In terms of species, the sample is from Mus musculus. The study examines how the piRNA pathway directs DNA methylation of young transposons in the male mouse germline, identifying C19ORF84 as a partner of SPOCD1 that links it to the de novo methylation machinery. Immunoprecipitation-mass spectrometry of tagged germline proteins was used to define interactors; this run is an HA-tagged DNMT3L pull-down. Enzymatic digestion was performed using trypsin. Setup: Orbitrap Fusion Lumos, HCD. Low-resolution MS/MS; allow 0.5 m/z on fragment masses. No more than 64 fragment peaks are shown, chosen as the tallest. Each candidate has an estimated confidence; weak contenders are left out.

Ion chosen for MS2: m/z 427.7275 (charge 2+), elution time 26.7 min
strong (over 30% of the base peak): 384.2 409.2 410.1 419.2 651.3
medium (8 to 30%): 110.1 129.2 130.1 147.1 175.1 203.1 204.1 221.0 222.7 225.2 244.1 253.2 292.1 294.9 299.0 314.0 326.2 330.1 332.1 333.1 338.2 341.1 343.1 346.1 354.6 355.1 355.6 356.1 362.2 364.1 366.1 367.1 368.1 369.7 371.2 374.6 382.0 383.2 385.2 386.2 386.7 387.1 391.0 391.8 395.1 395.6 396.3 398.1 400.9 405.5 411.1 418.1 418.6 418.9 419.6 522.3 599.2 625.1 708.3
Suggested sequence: RHVEEGK
Match probability: 70%
Peak annotations: 651.3 is b5 | 204.1 is y2 | 129.2 is a1 or y1-H2O | 147.1 is y1 | 110.1 is immonium H | 333.1 is y3 | 522.3 is b4 | 708.3 is b6